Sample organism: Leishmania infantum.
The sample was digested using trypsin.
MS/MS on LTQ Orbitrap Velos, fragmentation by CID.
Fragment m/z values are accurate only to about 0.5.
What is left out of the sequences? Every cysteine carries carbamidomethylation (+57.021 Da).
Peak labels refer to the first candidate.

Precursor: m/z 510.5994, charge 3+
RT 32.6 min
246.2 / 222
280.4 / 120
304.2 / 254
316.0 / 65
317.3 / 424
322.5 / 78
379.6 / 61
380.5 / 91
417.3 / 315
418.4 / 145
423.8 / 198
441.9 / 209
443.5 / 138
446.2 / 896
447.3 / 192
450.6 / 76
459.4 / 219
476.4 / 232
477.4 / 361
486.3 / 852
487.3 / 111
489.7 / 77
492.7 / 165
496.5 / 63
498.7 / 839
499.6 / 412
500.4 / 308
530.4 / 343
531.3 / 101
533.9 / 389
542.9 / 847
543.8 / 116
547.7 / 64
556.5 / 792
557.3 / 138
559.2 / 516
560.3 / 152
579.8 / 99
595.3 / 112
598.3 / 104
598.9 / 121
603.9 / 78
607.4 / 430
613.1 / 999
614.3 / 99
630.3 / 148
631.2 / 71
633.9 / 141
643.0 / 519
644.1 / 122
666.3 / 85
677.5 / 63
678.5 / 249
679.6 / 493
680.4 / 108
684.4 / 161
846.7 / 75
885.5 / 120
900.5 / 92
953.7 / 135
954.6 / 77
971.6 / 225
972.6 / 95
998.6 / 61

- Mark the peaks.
  246.2 [y2] | 280.4 [y5²⁺] | 316.0 [y6²⁺] | 317.3 [y3] | 380.5 [y7²⁺] | 423.8 [y8²⁺] | 441.9 [b8-H2O²⁺] | 446.2 [y4] | 447.3 [y4 iso1] | 459.4 [y9²⁺] | 477.4 [b9-H2O²⁺] | 486.3 [b9²⁺] | 533.9 [b10-H2O²⁺] | 542.9 [b10²⁺] | 559.2 [y5] | 560.3 [y5 iso1] | 579.8 [y11²⁺] | 595.3 [b5-H2O] | 607.4 [b11²⁺] | 630.3 [y6] | 631.2 [y6 iso1] | 633.9 [b12-H2O²⁺] | 643.0 [b12²⁺] | 666.3 [b6-H2O] | 678.5 [b13²⁺] | 684.4 [b6] | 846.7 [y8] | 900.5 [b8] | 971.6 [b9] | 972.6 [b9 iso1]

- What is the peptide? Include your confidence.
  ELEQIASEALEAAR
How sure: 99%

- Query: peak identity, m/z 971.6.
  At m/z 971.6 the ion is b9, which denotes the first 9 residues (ELEQIASEA), charge 1+.

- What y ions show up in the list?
  y2, y3, y4, y5, y6, y7, y8, y9 and y11.

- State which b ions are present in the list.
  b6, b8, b9, b10, b11, b12 and b13.